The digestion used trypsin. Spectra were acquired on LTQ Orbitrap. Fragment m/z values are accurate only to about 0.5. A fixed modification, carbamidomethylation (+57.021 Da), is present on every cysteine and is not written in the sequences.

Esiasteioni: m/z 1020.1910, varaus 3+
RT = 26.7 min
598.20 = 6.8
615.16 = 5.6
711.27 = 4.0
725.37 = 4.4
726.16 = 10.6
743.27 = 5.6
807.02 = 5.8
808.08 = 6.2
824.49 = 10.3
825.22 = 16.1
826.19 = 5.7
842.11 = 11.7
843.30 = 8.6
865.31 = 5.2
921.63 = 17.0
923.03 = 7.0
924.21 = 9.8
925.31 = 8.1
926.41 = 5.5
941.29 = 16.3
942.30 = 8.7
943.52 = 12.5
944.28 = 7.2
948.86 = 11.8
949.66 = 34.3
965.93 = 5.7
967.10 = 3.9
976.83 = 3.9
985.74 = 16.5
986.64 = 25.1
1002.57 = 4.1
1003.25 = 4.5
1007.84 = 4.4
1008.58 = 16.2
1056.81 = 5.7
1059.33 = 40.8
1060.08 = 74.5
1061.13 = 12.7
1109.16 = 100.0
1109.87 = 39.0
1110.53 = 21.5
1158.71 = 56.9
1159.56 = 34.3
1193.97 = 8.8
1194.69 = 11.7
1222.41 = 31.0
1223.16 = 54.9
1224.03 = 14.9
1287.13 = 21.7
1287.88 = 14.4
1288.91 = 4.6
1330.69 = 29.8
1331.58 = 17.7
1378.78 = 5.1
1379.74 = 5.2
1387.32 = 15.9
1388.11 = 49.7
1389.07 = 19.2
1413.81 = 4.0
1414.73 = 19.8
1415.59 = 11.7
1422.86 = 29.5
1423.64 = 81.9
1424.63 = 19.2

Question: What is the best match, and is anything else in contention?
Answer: NVANSEGAVVFENDYFQLIQYKPLTAK (prob. 99%)

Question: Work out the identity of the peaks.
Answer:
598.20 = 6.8 [b6-NH3]
615.16 = 5.6 [b6]
711.27 = 4.0 [?]
725.37 = 4.4 [?]
726.16 = 10.6 [?]
743.27 = 5.6 [b8]
807.02 = 5.8 [y13²⁺]
808.08 = 6.2 [?]
824.49 = 10.3 [b9-H2O]
825.22 = 16.1 [?]
826.19 = 5.7 [?]
842.11 = 11.7 [?]
843.30 = 8.6 [?]
865.31 = 5.2 [?]
921.63 = 17.0 [y15²⁺]
923.03 = 7.0 [?]
924.21 = 9.8 [?]
925.31 = 8.1 [?]
926.41 = 5.5 [?]
941.29 = 16.3 [b10]
942.30 = 8.7 [b10 M+1]
943.52 = 12.5 [?]
944.28 = 7.2 [?]
948.86 = 11.8 [?]
949.66 = 34.3 [?]
965.93 = 5.7 [?]
967.10 = 3.9 [?]
976.83 = 3.9 [?]
985.74 = 16.5 [?]
986.64 = 25.1 [?]
1002.57 = 4.1 [?]
1003.25 = 4.5 [?]
1007.84 = 4.4 [?]
1008.58 = 16.2 [?]
1056.81 = 5.7 [?]
1059.33 = 40.8 [y17²⁺]
1060.08 = 74.5 [?]
1061.13 = 12.7 [?]
1109.16 = 100.0 [y18²⁺]
1109.87 = 39.0 [?]
1110.53 = 21.5 [?]
1158.71 = 56.9 [y19²⁺]
1159.56 = 34.3 [?]
1193.97 = 8.8 [y20²⁺]
1194.69 = 11.7 [?]
1222.41 = 31.0 [y21²⁺]
1223.16 = 54.9 [?]
1224.03 = 14.9 [?]
1287.13 = 21.7 [y22²⁺]
1287.88 = 14.4 [?]
1288.91 = 4.6 [?]
1330.69 = 29.8 [y23²⁺]
1331.58 = 17.7 [?]
1378.78 = 5.1 [y24-H2O²⁺]
1379.74 = 5.2 [?]
1387.32 = 15.9 [?]
1388.11 = 49.7 [y24²⁺]
1389.07 = 19.2 [?]
1413.81 = 4.0 [?]
1414.73 = 19.8 [?]
1415.59 = 11.7 [?]
1422.86 = 29.5 [?]
1423.64 = 81.9 [y25²⁺]
1424.63 = 19.2 [?]